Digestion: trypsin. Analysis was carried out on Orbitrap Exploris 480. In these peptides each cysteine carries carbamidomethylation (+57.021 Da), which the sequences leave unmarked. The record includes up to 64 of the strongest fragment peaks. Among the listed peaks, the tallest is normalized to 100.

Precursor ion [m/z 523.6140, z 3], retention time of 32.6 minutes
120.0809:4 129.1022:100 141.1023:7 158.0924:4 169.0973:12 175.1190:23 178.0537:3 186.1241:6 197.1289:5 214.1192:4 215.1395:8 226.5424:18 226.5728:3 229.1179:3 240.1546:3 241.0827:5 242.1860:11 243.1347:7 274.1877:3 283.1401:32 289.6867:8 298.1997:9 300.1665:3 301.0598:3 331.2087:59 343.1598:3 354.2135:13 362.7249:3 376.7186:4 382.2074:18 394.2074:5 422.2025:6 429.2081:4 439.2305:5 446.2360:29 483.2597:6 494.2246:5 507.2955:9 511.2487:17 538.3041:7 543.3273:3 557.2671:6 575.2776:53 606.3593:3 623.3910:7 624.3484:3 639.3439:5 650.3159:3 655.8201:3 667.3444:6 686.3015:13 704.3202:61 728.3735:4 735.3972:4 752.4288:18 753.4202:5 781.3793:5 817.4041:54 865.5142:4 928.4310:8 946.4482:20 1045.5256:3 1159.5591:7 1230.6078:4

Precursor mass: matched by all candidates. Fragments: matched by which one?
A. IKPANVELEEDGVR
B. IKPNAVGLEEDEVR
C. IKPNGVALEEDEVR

A, namely IKPANVELEEDGVR.

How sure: near certain
Matched peaks:
141.10 int. PA-28
158.09 y1-17
169.10 int. PA
175.12 y1
186.12 int. NV-28
197.13 b4-17(2+)
214.12 int. NV
215.14 int. EL-28
229.12 int. VE
242.19 b2
243.13 int. EL
274.19 y2
283.14 int. PAN
331.21 y3
343.16 int. NVE
376.72 b7(2+)
382.21 int. PANV
429.21 y4-17
446.24 y4
507.30 b5-17
511.25 int. PANVE
557.27 y5-18
575.28 y5
606.36 b6-17
623.39 b6
655.82 y12-17(2+)
704.32 y6
728.37 y13(2+)
735.40 b7-17
752.43 b7
817.40 y7
865.51 b8
928.43 y8-18
946.45 y8
1045.53 y9
1159.56 y10